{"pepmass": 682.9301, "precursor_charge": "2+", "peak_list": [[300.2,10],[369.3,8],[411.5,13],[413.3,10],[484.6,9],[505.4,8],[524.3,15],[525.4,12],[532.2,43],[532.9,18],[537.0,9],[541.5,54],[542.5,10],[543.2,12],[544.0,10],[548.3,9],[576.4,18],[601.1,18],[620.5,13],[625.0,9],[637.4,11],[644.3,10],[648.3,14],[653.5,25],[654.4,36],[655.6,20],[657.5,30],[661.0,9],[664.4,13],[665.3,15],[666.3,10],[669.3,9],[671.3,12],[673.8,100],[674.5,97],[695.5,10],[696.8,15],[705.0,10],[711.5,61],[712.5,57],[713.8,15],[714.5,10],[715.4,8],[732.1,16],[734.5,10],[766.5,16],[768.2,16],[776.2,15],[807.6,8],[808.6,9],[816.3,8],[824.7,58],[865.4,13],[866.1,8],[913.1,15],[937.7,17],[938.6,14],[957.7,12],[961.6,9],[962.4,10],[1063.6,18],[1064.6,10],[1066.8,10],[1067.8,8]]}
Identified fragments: y8 = 824.7, y9 = 937.7, y10 = 1066.8, b5-NH3 = 524.3, y5 or b5 = 541.5, b6-NH3 or y6-NH3 = 637.4, y6 or b6 = 654.4, y7 or b7 = 711.5, parent-H2O++ = 673.8, y10 isotope = 1067.8
First choice: QAVEIIGLPAILK [98%]
Mods: none
Precursor mass error: +1.3 ppm
Bond coverage: 3 of 12
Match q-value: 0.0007
Precursor neutral mass: 1363.846 Da
Order not fixed by the main ion series: Q1-V3, I6-K13

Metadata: Species in the dataset: Bathymodiolus thermophilus and Bathymodiolus azoricus. Sample details: material: gill tissue. For digestion, trypsin was used. Expect fragment mass errors of up to 0.5 m/z.